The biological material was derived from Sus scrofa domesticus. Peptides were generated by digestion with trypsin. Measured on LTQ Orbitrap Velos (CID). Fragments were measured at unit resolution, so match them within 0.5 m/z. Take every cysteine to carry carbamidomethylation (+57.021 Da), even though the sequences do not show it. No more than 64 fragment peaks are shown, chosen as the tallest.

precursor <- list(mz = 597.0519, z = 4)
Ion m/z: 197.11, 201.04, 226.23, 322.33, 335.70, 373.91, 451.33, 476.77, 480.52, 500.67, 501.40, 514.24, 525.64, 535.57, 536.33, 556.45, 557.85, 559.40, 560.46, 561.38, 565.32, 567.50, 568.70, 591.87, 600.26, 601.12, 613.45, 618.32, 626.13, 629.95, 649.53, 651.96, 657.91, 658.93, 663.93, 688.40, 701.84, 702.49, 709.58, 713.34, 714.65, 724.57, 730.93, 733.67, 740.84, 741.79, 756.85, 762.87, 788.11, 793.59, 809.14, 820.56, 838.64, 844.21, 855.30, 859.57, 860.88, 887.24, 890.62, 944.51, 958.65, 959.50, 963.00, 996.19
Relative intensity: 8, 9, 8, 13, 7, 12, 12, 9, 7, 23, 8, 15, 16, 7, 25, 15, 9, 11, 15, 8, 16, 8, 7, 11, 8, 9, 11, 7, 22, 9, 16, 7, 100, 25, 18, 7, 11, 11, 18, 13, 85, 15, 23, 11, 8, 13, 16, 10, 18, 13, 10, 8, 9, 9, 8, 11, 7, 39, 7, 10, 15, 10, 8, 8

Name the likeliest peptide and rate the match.
VPSITDPTFIDQAVKAHNEM[Oxidation]R (prob. 99%)

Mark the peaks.
b2	197.11
y3++	226.23
y2	322.33
y3	451.33
b10++ or y9++	536.33
y4	565.32
y10++	600.26
b6	613.45
y11++ or b12++	657.91
y17+++	663.93
y5	702.49
y12++	714.65
y13++	788.11
b8-H2O	793.59
y14++	838.64
y15++	887.24
y16++	944.51
b9	958.65
b9 isotope	959.50

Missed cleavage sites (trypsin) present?
Yes: after K15 (1 in all).

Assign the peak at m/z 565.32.
The m/z 565.32 peak is y4, meaning the last 4 residues (NEMR), charge 1+.